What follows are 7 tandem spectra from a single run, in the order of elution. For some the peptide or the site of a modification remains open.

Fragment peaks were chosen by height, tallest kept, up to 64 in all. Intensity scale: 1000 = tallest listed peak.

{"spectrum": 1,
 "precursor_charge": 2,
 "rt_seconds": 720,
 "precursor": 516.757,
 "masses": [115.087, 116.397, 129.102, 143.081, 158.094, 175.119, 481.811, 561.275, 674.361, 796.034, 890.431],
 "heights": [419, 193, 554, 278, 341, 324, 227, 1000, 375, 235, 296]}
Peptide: AATDLGNGASR
Conf.: highly likely
Competing matches: n/a
Calculated mass: 1031.4996 Da
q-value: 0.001
Precursor neutral mass: 1031.499 Da
Peaks accounted for:
- a2, 115.087
- b2, 143.081
- y1-NH3, 158.094
- y1, 175.119
- y6, 561.275
- y7, 674.361
- y9, 890.431

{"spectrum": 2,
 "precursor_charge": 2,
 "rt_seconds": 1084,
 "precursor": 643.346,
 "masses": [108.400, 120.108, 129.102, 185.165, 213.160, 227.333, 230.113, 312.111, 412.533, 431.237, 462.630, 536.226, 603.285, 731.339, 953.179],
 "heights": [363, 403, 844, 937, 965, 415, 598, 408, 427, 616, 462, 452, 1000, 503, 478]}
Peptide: LVTQLQGDQQR
Conf.: about even
Competing matches: LVTQIQGDQQR [about even]
Leucine and isoleucine cannot be told apart here.
Precursor neutral mass: 1284.677 Da
Peaks accounted for (first sequence):
- a2, 185.165
- b2, 213.160
- TQ internal, 230.113
- y3, 431.237
- y5, 603.285
- y6, 731.339

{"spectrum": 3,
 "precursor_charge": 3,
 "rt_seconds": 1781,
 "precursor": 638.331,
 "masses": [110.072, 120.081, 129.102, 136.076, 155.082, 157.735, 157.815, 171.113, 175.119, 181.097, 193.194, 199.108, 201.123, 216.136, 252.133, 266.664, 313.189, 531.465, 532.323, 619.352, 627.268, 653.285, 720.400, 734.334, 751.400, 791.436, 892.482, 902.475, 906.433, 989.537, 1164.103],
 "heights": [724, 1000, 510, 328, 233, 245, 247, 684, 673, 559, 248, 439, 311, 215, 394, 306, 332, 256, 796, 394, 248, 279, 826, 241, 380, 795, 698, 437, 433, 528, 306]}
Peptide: LDGHTEVTAPTATSPFLR
Conf.: highly likely
Competing matches: n/a
Calculated mass: 1911.9690 Da
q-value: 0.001
Precursor neutral mass: 1911.971 Da
Peaks accounted for:
- imm H, 110.072
- imm F, 120.081
- PT-CO internal, 171.113
- y1, 175.119
- PT-H2O internal, 181.097
- PT internal, 199.108
- a2, 201.123
- y4 2+, 266.664
- y4, 532.323
- y5, 619.352
- b6, 653.285
- y6, 720.400
- y7, 791.436
- y8, 892.482
- b9-H2O, 906.433
- y9, 989.537

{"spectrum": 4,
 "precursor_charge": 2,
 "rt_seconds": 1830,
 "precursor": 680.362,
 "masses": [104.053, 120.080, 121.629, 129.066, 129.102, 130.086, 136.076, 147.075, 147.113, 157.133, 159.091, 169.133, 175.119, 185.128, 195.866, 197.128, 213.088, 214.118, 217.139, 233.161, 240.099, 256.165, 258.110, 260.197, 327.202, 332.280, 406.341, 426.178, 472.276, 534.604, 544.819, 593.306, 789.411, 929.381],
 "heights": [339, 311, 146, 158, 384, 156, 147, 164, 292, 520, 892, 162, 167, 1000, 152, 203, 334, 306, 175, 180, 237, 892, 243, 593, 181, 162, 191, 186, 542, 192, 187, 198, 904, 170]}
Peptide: IAAAMLSETPDIK
Conf.: almost certain
Competing matches: n/a
Calculated mass: 1358.7116 Da
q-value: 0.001
Precursor neutral mass: 1358.709 Da
Peaks accounted for:
- imm M, 104.053
- y1-H2O, 129.102
- y1-NH3, 130.086
- y1, 147.113
- a2, 157.133
- b2, 185.128
- PD internal, 213.088
- AAA internal, 214.118
- b3, 256.165
- y2, 260.197
- b4, 327.202
- y4, 472.276

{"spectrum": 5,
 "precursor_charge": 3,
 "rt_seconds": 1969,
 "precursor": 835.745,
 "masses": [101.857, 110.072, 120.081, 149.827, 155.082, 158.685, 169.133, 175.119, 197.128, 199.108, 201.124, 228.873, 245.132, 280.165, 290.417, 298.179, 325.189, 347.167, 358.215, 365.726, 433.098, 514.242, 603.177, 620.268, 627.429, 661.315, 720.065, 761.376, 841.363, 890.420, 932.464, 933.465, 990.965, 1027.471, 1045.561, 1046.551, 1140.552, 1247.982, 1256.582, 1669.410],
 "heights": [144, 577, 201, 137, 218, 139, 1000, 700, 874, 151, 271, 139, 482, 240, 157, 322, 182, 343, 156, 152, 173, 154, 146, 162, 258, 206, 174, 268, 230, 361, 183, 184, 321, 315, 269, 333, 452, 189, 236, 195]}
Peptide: AGVPVTPGTEGNVADIHEALTEGDR
Conf.: highly likely
Competing matches: n/a
Calculated mass: 2504.2143 Da
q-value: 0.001
Precursor neutral mass: 2504.213 Da
Peaks accounted for:
- imm H, 110.072
- y1, 175.119
- b4, 325.189
- y3, 347.167
- y9 2+, 514.242
- y7, 761.376
- y8, 890.420
- y19 2+, 990.965
- y9, 1027.471
- y10, 1140.552

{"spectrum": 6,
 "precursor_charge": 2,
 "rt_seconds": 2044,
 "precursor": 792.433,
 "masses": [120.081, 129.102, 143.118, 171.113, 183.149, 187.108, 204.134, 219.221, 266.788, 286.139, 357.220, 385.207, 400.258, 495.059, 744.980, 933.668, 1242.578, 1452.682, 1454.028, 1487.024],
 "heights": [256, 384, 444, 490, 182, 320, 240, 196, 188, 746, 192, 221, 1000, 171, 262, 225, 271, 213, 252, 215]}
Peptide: GLDVVDSGAAISVPVGK
Conf.: highly likely
Competing matches: n/a
Calculated mass: 1582.8566 Da
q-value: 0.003
Precursor neutral mass: 1582.851 Da
Peaks accounted for:
- y1-H2O, 129.102
- a2, 143.118
- b2, 171.113
- y2-NH3, 187.108
- y2, 204.134
- b3, 286.139
- b4, 385.207
- y4, 400.258

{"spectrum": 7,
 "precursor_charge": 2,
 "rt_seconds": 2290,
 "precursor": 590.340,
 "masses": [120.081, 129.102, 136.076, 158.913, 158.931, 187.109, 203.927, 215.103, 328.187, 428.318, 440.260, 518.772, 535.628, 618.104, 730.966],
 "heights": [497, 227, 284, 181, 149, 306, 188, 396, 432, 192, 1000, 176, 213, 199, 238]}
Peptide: DVIAILDPAPR
Conf.: highly likely
Competing matches: n/a
Calculated mass: 1178.6659 Da
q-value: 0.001
Precursor neutral mass: 1178.665 Da
Peaks accounted for:
- a2, 187.109
- b2, 215.103
- b3, 328.187
- y4, 440.260

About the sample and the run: Flag-p27 transfected HEK293T cells; anti-Flag immunoprecipitation versus IgG control; immunoprecipitates analysed on Q Exactive HF; Proteome Discoverer results. Recorded for this sample: organism: Homo sapiens; strain: HEK293T; material: cells; genotype: overexpression of Flag-tagged p27 (CDKN1B); treatment: anti-Flag (p27) immunoprecipitation; extract: immunoprecipitate. The proteins had been digested by trypsin. The mass spectrometer used was Q Exactive HF, with HCD as the fragmentation method.